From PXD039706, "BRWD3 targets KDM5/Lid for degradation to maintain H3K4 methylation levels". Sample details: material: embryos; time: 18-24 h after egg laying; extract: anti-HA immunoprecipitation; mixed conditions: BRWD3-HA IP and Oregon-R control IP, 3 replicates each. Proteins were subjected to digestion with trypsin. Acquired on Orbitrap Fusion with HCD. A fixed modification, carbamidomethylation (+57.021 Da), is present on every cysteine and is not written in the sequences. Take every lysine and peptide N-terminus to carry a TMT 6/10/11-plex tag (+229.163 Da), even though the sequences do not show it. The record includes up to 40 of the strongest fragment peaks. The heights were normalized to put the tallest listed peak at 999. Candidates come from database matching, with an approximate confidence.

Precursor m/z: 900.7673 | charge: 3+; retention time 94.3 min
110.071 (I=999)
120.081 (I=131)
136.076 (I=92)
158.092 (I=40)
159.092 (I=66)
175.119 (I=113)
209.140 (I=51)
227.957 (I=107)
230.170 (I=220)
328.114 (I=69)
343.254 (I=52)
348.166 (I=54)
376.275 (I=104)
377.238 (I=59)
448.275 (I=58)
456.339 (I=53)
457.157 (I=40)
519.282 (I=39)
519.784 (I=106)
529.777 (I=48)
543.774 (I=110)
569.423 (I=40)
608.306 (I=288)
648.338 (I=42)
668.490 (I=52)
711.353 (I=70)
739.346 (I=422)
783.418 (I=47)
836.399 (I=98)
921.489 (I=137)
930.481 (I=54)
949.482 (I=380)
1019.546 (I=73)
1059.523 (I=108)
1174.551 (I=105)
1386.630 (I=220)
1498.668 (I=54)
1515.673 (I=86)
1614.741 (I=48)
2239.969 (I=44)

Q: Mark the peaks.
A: 110.071 [immonium H], 739.346 [b4], 949.482 [b6], 608.306 [b3], 230.170 [cleaved tag], 1386.630 [y12], 921.489 [a6], 120.081 [immonium F], 175.119 [y1], 543.774 [b7^2], 1059.523 [y9], 1174.551 [y10], 836.399 [b5], 1515.673 [y13], 711.353 [a4], 328.114 [PDD internal], 377.238 [b1], 448.275 [b2], 930.481 [y8], 1614.741 [y14], 783.418 [y7], 457.157 [EPDD internal], 158.092 [y1-NH3]

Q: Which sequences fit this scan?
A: FACMPIHVEPDDEFFSAFGVR
Assignment confidence: 0.99

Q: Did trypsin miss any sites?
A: No site was missed.

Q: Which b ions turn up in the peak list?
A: b1, b2, b3, b4, b5, b6 and b7.

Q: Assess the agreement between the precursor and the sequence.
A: With a calculated m/z of 900.7644, the error comes to +3.2 ppm.

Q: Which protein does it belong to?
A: Chorion peroxidase (Pxt, Q9VEG6), residues 354 to 374.